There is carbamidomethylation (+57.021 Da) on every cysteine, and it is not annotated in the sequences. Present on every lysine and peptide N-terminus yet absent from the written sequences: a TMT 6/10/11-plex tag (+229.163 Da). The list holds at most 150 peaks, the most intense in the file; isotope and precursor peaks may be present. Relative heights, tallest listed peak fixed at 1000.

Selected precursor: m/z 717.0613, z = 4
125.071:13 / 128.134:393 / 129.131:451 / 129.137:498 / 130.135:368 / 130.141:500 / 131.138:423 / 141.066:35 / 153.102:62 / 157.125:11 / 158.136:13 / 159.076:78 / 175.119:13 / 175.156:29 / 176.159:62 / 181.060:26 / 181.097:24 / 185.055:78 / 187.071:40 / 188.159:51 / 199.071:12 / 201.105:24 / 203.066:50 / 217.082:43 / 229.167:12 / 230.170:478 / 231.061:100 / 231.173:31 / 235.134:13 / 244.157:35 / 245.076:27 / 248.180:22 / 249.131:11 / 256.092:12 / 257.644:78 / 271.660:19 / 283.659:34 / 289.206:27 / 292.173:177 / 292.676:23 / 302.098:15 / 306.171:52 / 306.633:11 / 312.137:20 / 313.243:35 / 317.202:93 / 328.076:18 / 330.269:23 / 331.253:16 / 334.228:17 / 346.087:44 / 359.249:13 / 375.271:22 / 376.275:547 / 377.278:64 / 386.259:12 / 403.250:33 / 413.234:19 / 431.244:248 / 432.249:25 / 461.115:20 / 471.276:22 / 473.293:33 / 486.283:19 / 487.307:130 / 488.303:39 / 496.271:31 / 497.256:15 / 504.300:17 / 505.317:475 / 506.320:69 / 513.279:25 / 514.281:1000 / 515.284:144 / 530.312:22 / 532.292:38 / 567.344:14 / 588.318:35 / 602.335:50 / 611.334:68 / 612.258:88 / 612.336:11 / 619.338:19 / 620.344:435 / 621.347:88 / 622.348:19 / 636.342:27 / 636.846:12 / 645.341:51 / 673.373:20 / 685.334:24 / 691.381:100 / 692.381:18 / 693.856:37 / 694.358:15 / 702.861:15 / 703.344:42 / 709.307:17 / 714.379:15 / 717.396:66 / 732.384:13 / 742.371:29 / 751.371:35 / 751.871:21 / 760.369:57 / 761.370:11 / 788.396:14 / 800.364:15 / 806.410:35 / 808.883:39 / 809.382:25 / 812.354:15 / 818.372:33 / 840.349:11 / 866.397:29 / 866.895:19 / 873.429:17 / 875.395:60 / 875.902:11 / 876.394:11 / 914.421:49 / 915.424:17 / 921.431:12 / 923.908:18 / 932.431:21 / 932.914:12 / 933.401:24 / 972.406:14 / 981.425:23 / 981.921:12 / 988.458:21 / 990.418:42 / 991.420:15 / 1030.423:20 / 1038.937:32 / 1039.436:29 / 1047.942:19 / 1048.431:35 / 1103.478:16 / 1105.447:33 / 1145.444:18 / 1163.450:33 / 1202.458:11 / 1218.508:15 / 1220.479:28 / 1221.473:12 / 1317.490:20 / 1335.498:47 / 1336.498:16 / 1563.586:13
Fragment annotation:
* 376.28 = y1 +K
* 505.32 = y2 +E
* 620.34 = y3 +D
* 691.38 = y4 +A
* 806.41 = y5 +D
* 921.43 = y6 +D
* 317.20 = b1 +S
* 431.24 = b2 +N
* 612.26 = b3 +T(ph)
* 709.31 = b4 +P
* 840.35 = b5 +M
* 685.33 = b8^2 +GDK
* 800.36 = b10^2 +DD
* 359.25 = y1-NH3
* 487.31 = y2-H2O
* 244.16 = y2-H2O^2
* 602.34 = y3-H2O
* 673.37 = y4-H2O
* 788.40 = y5-H2O
* 413.23 = b2-H2O
* 514.28 = b3-H3PO4
* 611.33 = b4-H3PO4
* 742.37 = b5-H3PO4
* 914.42 = b7-H3PO4
* 636.34 = b8-H3PO4^2
* 693.86 = b9-H3PO4^2
* 751.37 = b10-H3PO4^2
* 808.88 = b11-H3PO4^2
* 866.40 = b12-H3PO4^2
* 923.91 = b13-H3PO4^2
* 981.43 = b14-H3PO4^2
* 1038.94 = b15-H3PO4^2
* 289.21 = a1
* 403.25 = a2
* 812.35 = a5
* 159.08 = int. DA-CO
* 187.07 = int. DA
* 203.07 = int. DD-CO
* 217.08 = int. DE-CO
* 231.06 = int. DD
* 245.08 = int. DE
* 302.10 = int. DDA
* 346.09 = int. DDD
* 461.12 = int. DDDD
* 473.29 = int. DK
* 530.31 = int. GDK
* 588.32 = int. DKD
* 645.34 = int. GDKD
* 703.34 = int. DKDD
* 873.43 = int. PMGDKD
* 230.17 = whole tag
* 128.13 = reporter ion
* 129.13 = reporter ion
* 129.14 = reporter ion
* 130.14 = reporter ion
* 130.14 = reporter ion
* 131.14 = reporter ion
* 231.17 = whole tag 13C
* 377.28 = y1 13C
* 432.25 = b2 13C
* 506.32 = y2 13C
* 515.28 = b3-H3PO4 13C
* 612.34 = b4-H3PO4 13C
* 621.35 = y3 13C
* 622.35 = y3 13C2
* 636.85 = b8-H3PO4^2 13C
* 692.38 = y4 13C
* 694.36 = b9-H3PO4^2 13C
* 751.87 = b10-H3PO4^2 13C
* 809.38 = b11-H3PO4^2 13C
* 866.90 = b12-H3PO4^2 13C
* 915.42 = b7-H3PO4 13C
* 981.92 = b14-H3PO4^2 13C
* 1039.44 = b15-H3PO4^2 13C
What it could be:
#1 SNT(ph)PMGDKDDDDDDDADEK, probability 0.99
Modifications: phosphorylation on T3
Chemical formula: C103[13C]12H181N25[15N]3O52PS
Calculated mass: 2864.2152 Da
Precursor error: +0.3 ppm
Share of listed intensity explained: 80%
From protein: E3 ubiquitin-protein ligase UBR4 (UBR4, Q5T4S7)
Residues: 2722-2740
Taxon: Homo sapiens

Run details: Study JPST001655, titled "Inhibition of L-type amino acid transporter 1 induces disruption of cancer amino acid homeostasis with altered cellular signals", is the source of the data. This sample is of Homo sapiens origin. Recorded for this sample: material: biliary tract cancer cells; strain: KKU-100; time: 30 min; extract: Fe(III)-IMAC phosphopeptide enrichment. The proteins underwent trypsin digestion. Instrument: Q Exactive.